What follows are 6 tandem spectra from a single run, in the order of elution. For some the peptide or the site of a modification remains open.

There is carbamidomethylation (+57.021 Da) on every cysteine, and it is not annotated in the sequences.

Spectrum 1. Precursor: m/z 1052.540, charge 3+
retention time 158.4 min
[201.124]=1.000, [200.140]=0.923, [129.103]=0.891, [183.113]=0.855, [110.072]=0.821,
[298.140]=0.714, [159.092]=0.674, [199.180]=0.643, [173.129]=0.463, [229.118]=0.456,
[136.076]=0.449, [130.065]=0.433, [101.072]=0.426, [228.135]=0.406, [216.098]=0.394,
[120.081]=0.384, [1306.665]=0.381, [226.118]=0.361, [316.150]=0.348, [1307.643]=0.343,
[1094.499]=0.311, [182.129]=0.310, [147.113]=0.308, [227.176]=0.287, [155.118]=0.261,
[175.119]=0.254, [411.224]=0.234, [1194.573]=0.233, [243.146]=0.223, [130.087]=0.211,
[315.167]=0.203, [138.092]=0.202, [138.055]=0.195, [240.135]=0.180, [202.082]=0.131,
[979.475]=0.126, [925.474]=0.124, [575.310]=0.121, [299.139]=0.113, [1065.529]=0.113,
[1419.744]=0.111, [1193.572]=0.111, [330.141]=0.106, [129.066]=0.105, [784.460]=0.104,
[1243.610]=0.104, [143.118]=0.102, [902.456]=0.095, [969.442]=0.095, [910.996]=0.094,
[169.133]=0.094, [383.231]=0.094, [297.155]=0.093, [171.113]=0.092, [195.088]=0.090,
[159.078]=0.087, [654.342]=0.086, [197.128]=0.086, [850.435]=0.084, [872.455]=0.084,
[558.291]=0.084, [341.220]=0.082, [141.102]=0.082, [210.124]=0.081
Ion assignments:
- 101.072: immonium Q
- 110.072: immonium H
- 120.081: immonium F
- 129.103: y1-H2O
- 130.087: y1-NH3
- 147.113: y1
- 201.124: a2
- 229.118: b2
- 297.155: SLN-H2O internal
- 298.140: b3-H2O
- 315.167: SLN internal
- 316.150: b3
- 330.141: NTN internal
- 411.224: b4-H2O
- 558.291: y5-NH3
- 575.310: y5
- 654.342: b6-NH3
- 784.460: b7
- 850.435: y7
- 925.474: b17²⁺
- 979.475: y8
- 1094.499: y9
- 1193.572: y10
- 1306.665: y11
- 1419.744: y12
Likeliest peptide: DLSLNKLGIQ(deam)TDDKGHIIVDEFQNTNVK - 55% or DLSLN(deam)KLGIQTDDKGHIIVDEFQNTNVK - 30%
The site of the modification is ambiguous.
Measured neutral mass: 3154.598 Da

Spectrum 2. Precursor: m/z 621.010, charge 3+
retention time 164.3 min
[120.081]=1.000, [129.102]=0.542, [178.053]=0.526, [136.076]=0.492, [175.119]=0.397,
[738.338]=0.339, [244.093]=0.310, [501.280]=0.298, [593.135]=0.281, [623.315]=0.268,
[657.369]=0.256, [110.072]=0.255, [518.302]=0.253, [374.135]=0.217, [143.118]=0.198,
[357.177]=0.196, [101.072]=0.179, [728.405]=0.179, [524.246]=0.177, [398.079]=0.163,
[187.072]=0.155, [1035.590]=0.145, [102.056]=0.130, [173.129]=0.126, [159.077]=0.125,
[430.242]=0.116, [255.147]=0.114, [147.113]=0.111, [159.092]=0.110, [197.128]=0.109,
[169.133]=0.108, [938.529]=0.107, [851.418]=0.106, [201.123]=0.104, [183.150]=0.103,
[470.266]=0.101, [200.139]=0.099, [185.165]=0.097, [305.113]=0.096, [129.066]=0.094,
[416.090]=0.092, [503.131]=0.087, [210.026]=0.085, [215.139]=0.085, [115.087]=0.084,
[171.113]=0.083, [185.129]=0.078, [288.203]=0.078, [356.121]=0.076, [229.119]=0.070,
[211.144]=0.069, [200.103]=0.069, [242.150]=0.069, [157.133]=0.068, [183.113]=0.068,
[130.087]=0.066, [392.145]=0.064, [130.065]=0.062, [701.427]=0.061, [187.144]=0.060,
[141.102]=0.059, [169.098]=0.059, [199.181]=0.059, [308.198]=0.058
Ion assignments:
- 101.072: immonium Q
- 102.056: immonium E
- 159.077: a2
- 175.119: y1
- 187.072: b2
- 242.150: AGL internal
- 244.093: b3
- 255.147: y2-NH3
- 308.198: PPL internal
- 357.177: b4
- 430.242: y4
- 470.266: b5
- 501.280: y5
- 518.302: y11²⁺
- 657.369: y7
- 728.405: y8
- 1035.590: y11
Likeliest peptide: DAGLLVEQPPLAGVAASPR - 99%
Measured neutral mass: 1860.008 Da

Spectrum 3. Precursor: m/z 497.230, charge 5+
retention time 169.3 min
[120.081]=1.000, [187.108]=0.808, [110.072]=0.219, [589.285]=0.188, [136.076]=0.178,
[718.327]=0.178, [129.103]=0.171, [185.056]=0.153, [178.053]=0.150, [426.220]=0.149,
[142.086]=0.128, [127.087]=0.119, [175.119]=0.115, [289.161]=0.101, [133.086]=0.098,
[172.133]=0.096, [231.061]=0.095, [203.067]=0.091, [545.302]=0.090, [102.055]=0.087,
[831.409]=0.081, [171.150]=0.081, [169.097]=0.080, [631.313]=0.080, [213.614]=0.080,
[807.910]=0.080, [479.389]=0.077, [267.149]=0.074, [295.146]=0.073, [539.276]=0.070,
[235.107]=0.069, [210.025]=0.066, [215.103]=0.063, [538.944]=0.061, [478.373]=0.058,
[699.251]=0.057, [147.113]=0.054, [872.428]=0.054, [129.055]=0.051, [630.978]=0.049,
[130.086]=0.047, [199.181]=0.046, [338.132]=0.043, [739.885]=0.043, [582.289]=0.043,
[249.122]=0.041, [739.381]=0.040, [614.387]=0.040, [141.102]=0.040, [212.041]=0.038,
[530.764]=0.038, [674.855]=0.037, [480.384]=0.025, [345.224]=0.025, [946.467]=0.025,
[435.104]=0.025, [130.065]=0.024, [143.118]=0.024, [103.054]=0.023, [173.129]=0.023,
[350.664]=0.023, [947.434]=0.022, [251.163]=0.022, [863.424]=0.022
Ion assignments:
- 102.055: immonium E
- 110.072: immonium H
- 120.081: immonium F
- 136.076: immonium Y
- 175.119: y1
- 187.108: a2
- 203.067: DD-CO internal
- 213.614: y3²⁺
- 215.103: b2
- 231.061: DD internal
- 249.122: TF internal
- 289.161: y2
- 295.146: y4²⁺
- 350.664: y5-H2O²⁺
- 426.220: y3
- 538.944: y12³⁺
- 539.276: y12³⁺ iso1
- 589.285: y4
- 630.978: y14³⁺
- 631.313: y14³⁺ iso1
- 674.855: y10²⁺
- 718.327: y5
- 739.381: y11²⁺
- 739.885: y11²⁺ iso1
- 807.910: y12²⁺
- 831.409: y6
- 863.424: y13-H2O²⁺
- 872.428: y13²⁺
- 947.434: b15²⁺
Likeliest peptide: DVDDFFEHERTFLLEYHNR - 90%
Measured neutral mass: 2481.114 Da

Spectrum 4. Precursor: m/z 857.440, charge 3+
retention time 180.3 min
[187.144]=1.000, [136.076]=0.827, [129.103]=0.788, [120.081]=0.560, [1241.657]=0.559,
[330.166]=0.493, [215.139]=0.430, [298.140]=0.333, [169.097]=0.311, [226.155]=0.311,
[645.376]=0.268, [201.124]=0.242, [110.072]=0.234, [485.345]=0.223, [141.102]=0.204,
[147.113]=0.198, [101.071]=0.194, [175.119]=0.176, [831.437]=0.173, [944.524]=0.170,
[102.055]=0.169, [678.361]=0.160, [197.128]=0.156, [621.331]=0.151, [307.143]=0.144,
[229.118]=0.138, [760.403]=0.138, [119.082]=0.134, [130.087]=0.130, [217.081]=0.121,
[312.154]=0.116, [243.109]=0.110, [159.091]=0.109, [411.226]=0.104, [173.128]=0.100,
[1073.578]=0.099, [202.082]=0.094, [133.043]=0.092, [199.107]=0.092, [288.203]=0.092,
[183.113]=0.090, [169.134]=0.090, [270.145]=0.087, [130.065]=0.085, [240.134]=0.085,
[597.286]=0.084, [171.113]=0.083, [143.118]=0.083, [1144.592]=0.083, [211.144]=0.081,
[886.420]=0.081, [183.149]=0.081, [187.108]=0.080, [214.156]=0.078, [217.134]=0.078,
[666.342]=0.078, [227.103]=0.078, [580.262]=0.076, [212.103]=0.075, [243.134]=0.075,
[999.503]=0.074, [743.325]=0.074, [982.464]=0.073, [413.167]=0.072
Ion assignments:
- 101.071: immonium Q
- 102.055: immonium E
- 129.103: y1-H2O
- 130.087: y1-NH3
- 133.043: immonium C(cam)
- 147.113: y1
- 187.144: a2
- 197.128: b2-H2O
- 215.139: b2
- 298.140: PAE internal
- 312.154: b3-H2O
- 330.166: b3
- 411.226: EIPA internal
- 485.345: y4
- 597.286: PAELAD internal
- 621.331: y11²⁺
- 645.376: y5
- 760.403: y6
- 831.437: y7
- 944.524: y8
- 1241.657: y11
Likeliest peptide: TLDLSNN(deam)QLSEIPAELADCPKLK - 30% or TLDLSNNQLSEIPAELADCPKLK via the M+1 peak - 25% or TLDLSN(deam)NQLSEIPAELADCPKLK - 25% or TLDLSNNQ(deam)LSEIPAELADCPKLK - 20%
Measured neutral mass: 2569.298 Da

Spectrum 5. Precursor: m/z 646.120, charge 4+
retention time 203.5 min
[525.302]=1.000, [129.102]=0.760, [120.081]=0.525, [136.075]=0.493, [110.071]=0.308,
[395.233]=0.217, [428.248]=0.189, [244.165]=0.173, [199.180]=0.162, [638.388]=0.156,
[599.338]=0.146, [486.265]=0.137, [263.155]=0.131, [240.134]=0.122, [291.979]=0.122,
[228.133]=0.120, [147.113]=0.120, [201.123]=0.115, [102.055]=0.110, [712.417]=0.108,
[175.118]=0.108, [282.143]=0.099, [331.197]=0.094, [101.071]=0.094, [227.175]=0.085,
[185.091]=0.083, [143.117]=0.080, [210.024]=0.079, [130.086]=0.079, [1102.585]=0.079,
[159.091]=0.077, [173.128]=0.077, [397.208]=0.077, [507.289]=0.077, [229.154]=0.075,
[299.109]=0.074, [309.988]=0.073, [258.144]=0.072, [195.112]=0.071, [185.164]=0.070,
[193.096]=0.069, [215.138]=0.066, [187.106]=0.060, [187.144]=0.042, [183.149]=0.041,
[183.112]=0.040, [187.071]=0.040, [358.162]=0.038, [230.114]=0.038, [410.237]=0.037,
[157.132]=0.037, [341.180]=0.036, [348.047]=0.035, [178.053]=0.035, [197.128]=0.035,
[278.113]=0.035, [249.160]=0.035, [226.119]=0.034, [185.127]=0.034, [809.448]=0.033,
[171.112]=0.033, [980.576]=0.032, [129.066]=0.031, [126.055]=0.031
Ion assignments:
- 101.071: immonium Q
- 102.055: immonium E
- 129.102: y1-H2O
- 130.086: y1-NH3
- 136.075: immonium Y
- 147.113: y1
- 199.180: a2
- 227.175: b2
- 230.114: TGA internal
- 244.165: y2
- 263.155: y5²⁺
- 282.143: PPS internal
- 331.197: y3
- 358.162: EDI internal
- 410.237: y4-H2O
- 428.248: y4
- 507.289: y5-H2O
- 525.302: y5
- 599.338: b5
- 638.388: y6
- 712.417: b6
- 980.576: y10
Likeliest peptide: ILKEDILNYLEKQTGAILPPSPK via the M+1 peak - 50% or ILKEDILN(deam)YLEKQTGAILPPSPK - 20% or ILKEDILNYLEKQ(deam)TGAILPPSPK - 15%
Measured neutral mass: 2580.451 Da (M+1 peak)

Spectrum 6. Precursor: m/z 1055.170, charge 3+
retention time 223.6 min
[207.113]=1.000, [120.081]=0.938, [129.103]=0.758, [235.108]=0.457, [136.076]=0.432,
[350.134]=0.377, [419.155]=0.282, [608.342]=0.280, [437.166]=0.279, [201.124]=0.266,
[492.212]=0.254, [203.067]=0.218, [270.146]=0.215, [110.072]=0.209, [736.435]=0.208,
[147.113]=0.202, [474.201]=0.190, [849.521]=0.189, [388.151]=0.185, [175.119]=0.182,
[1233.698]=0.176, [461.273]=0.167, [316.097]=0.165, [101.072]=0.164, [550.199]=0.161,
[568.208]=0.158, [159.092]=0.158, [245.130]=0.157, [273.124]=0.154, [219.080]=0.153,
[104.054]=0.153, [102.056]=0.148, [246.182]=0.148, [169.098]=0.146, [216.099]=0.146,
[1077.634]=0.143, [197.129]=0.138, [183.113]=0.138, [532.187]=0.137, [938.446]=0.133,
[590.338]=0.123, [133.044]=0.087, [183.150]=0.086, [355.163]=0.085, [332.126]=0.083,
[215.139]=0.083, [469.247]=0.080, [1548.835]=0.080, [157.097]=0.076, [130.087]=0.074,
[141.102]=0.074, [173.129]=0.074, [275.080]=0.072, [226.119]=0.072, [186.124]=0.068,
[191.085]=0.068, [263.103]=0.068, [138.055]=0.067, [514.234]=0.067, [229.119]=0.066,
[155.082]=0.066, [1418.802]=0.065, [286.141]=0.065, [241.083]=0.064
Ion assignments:
- 101.072: immonium Q
- 102.056: immonium E
- 104.054: immonium M
- 120.081: immonium F
- 129.103: y1-H2O
- 130.087: y1-NH3
- 133.044: immonium C(cam)
- 147.113: y1
- 157.097: GV internal
- 173.129: IS-CO internal
- 183.113: IS-H2O internal
- 191.085: SM-CO internal
- 201.124: IS internal
- 203.067: DS internal
- 207.113: a2
- 216.099: TN internal
- 219.080: SM internal
- 229.119: VE internal
- 235.108: b2
- 246.182: y2
- 263.103: FD internal
- 275.080: NC internal
- 286.141: GVE internal
- 332.126: b3-H2O
- 350.134: b3
- 419.155: b4-H2O
- 437.166: b4
- 461.273: y4
- 550.199: b5-H2O
- 568.208: b5
- 608.342: y5
- 736.435: y6
- 849.521: y7
- 1077.634: y9
- 1418.802: y13
Likeliest peptide: SFDSMISTNCTEELENAGVEVLKFSQVK via the M+1 peak - 80% or SFDSMISTN(deam)CTEELENAGVEVLKFSQVK - 5%
The extra dalton could be deamidation or an isotope peak.
Measured neutral mass: 3162.488 Da (M+1 peak)

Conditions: Species sampled: Homo sapiens. Experimental condition: material: peripheral blood mononuclear cells; treatment: inflammatory stimulation; extract: cytoplasmic protein fraction; method: Q Exactive, shotgun LC-MS/MS. Peptides were generated by digestion with trypsin. Peptides were fragmented with HCD.